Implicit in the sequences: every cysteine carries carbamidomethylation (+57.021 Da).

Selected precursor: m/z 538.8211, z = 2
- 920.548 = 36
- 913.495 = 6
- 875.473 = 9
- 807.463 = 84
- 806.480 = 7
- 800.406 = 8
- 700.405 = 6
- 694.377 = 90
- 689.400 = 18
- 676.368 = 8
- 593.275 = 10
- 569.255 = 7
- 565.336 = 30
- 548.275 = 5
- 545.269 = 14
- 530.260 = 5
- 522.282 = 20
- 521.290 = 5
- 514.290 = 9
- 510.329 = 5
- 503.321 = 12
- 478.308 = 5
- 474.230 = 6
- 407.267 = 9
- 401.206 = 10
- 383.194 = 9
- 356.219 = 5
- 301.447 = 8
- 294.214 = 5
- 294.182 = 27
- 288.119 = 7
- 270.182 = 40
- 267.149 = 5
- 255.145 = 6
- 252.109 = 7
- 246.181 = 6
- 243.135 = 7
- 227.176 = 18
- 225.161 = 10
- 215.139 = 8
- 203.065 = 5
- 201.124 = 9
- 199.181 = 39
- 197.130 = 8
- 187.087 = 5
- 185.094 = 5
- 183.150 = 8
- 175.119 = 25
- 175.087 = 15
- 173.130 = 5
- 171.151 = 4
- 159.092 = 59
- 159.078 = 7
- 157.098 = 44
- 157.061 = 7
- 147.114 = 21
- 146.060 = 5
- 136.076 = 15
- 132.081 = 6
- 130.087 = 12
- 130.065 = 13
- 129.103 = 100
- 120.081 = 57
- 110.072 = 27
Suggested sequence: GVLLESALFK, probability 0.99
Modified residues: none; Formula: C51H85N11O14; Calculated monoisotopic mass: 1075.6277 Da; Precursor mass error: -0.1 ppm; Explained intensity: 61%; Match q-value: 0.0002; Protein: Canalicular multispecific organic anion transporter 1 (abcc2, F1DB26); Position in protein: 339-348; Order taken from the database: G1-V2
What each peak is: [(147.114, "y1"), (294.182, "y2"), (407.267, "y3"), (478.308, "y4"), (565.336, "y5"), (694.377, "y6"), (807.463, "y7"), (920.548, "y8"), (157.098, "b2"), (270.182, "b3"), (130.087, "y1-NH3"), (676.368, "y6-H2O"), (129.103, "a2"), (159.078, "internal SA"), (199.181, "internal LL-CO"), (215.139, "internal LE-CO"), (227.176, "internal LL"), (243.135, "internal LE"), (288.119, "internal ESA"), (356.219, "internal LLE"), (401.206, "internal LESA"), (120.081, "immonium F")]

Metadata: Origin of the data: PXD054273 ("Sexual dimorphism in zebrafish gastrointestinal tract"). organism=Danio rerio. The enzyme used for digestion was trypsin. Peptides were fragmented with HCD and the spectra were recorded on Q Exactive HF.